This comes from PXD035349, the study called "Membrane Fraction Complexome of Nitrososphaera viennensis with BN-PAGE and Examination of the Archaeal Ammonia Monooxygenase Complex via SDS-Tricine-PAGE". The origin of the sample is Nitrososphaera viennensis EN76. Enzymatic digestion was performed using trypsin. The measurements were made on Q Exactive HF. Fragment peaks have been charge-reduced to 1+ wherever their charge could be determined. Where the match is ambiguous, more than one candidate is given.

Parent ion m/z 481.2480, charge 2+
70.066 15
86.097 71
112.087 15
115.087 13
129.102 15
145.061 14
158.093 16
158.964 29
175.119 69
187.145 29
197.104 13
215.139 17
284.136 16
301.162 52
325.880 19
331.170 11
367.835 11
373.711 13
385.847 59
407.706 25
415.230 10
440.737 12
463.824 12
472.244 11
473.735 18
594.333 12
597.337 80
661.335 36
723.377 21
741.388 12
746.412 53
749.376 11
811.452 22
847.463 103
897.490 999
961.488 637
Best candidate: SGRPLM(+15.99)ER
Confidence in the match: 0.90
Modified residues: oxidation on M6
Elemental formula: C38H68N14O13S
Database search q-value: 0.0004
Source protein: A-type ATP synthase subunit A (atpA, A0A060HN08)
Taxon: Nitrososphaera viennensis
Neutral mass: 960.481 Da
Peak identities: 70.066 is immonium P; 86.097 is immonium L/I; 112.087 is immonium R-17; 145.061 is b2; 158.093 is y1-17; 175.119 is y1; 284.136 is b3-17; 301.162 is b3; 331.170 is y5^2+; 472.244 is p-18^2+; 594.333 is b6-64; 597.337 is y5-64; 661.335 is y5; 723.377 is b7-64; 961.488 is p